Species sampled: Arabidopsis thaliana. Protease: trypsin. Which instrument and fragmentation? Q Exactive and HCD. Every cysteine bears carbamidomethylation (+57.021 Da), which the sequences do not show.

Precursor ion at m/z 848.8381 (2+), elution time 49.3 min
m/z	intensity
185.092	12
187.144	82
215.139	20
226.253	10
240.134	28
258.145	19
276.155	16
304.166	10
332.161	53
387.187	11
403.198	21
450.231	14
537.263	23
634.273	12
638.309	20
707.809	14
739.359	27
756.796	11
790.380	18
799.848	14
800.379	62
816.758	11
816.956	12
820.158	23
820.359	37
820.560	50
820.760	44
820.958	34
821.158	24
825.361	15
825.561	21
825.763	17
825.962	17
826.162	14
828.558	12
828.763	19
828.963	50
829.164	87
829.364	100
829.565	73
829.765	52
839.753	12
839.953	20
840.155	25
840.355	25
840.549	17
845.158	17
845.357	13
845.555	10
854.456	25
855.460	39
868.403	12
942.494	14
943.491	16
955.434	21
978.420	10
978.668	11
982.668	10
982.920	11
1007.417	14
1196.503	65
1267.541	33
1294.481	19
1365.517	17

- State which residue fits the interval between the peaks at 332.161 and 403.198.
  The separation is 71.037, consistent with alanine (A) at residue mass 71.037.

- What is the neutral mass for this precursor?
  1695.662 Da, calculated as (m/z − 1.00728) × 2.

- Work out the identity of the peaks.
  450.231: y4
537.263: y5
638.309: y6
739.359: y7
868.403: y8
955.434: y9
1294.481: y12
1365.517: y13
756.796: y14++
185.092: b2
332.161: b3
403.198: b4
1196.503: y12-H3PO4
1267.541: y13-H3PO4
634.273: y13-H3PO4++
707.809: y14-H3PO4++
304.166: a3
799.848: parent-H3PO4++

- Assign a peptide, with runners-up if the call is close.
  (ac)-AAFAGS(ph)DSETTSSTSR
Match probability: 0.95

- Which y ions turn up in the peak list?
  y4, y5, y6, y7, y8, y9, y12, y13 and y14.

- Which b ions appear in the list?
  b2, b3 and b4.

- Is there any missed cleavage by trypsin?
  There are none.